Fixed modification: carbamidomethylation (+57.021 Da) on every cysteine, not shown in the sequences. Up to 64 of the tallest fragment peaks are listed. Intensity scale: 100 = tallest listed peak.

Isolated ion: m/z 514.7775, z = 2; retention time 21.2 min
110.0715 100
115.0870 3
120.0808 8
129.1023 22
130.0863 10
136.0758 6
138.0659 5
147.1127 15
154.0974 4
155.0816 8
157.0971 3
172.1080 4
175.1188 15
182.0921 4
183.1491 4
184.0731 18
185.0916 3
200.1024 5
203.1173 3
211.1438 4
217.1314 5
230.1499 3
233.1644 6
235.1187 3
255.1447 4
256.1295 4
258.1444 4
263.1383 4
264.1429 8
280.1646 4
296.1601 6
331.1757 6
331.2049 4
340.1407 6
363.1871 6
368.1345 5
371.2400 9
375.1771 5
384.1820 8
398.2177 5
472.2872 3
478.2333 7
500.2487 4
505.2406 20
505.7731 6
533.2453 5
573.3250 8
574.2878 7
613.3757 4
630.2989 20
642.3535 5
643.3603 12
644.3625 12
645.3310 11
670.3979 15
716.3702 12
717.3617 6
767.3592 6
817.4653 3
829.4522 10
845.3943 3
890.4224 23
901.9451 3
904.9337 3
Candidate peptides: {"QALAAAEQAR": "strong"}
Chemical formula: C42H73N15O15
Calculated monoisotopic mass: 1027.5411 Da
Matched intensity: 14%
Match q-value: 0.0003
Protein match: Nucleolar protein-like/EBNA1-binding protein (A0A0F7SS23)
Location: 230-239
Protein's organism: Phaffia rhodozyma
Stretches of unproven order: Q1-A2, A6-A9
Matched peaks:
* 175.1188 = y1
* 716.3702 = y7
* 645.3310 = y6
* 829.4522 = y8
* 574.2878 = y5
* 505.7731 = p-18^2+
* 296.1601 = b3-17
* 200.1024 = b2
* 182.0921 = b2-18
* 172.1080 = a2

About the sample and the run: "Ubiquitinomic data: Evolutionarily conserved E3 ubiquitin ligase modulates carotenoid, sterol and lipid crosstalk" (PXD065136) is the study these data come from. Taxonomy: Phaffia rhodozyma. Experimental condition: strain: CBS 6938; material: cells; time: 12 h culture; extract: K-ε-GG ubiquitin remnant peptide enrichment. The digesting enzyme was trypsin. Mass spectrometer Q Exactive HF-X, fragmentation HCD.